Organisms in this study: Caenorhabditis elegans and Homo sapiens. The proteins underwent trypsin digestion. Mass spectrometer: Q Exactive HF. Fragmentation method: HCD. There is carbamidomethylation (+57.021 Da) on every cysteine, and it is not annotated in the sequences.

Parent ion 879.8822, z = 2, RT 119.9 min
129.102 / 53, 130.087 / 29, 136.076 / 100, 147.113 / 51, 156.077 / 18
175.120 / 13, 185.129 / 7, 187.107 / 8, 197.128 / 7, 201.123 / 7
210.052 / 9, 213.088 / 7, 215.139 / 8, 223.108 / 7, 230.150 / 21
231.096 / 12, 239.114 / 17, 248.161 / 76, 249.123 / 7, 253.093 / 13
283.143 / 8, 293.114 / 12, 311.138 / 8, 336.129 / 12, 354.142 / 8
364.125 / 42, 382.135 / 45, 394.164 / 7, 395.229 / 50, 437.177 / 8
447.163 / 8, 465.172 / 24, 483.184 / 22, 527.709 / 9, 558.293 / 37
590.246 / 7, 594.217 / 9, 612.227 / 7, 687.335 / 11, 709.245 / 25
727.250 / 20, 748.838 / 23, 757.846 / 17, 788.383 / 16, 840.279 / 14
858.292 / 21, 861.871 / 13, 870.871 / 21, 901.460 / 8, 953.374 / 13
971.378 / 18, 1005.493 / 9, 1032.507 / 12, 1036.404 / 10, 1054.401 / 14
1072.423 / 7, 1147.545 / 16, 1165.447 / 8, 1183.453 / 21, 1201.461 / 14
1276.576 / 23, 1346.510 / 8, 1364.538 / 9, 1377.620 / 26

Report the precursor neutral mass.
(m/z − 1.00728) × 2 = 1757.750 Da.

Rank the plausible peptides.
EDHTEDMLTEYFTK (0.99)

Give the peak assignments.
147.113 → y1
248.161 → y2
395.229 → y3
558.293 → y4
687.335 → y5
788.383 → y6
901.460 → y7
1032.507 → y8
1276.576 → y10
1377.620 → y11
757.846 → y12^2
382.135 → b3
483.184 → b4
612.227 → b5
727.250 → b6
858.292 → b7
971.378 → b8
1072.423 → b9
1201.461 → b10
1364.538 → b11
129.102 → y1-H2O
130.087 → y1-NH3
230.150 → y2-H2O
748.838 → y12-H2O^2
364.125 → b3-H2O
465.172 → b4-H2O
594.217 → b5-H2O
709.245 → b6-H2O
840.279 → b7-H2O
953.374 → b8-H2O
527.709 → b9-H2O^2
1183.453 → b10-H2O
1346.510 → b11-H2O
354.142 → a3
870.871 → parent-H2O^2
197.128 → internal-LT-H2O
213.088 → internal-TE-H2O
215.139 → internal-LT
231.096 → internal-TE
239.114 → internal-HT
249.123 → internal-FT
253.093 → internal-DH
283.143 → internal-YF-CO
293.114 → internal-EY
311.138 → internal-YF
394.164 → internal-TEY
136.076 → Imm-Y

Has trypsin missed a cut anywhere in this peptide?
No site was missed.

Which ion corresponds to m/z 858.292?
The peak at m/z 858.292 is assigned to b7, which represents the first 7 residues (EDHTEDM), charge 1+.

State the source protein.
Heterogeneous nuclear ribonucleoprotein A1 (hrpa-1, Q22037, Caenorhabditis elegans), residues 123 to 136.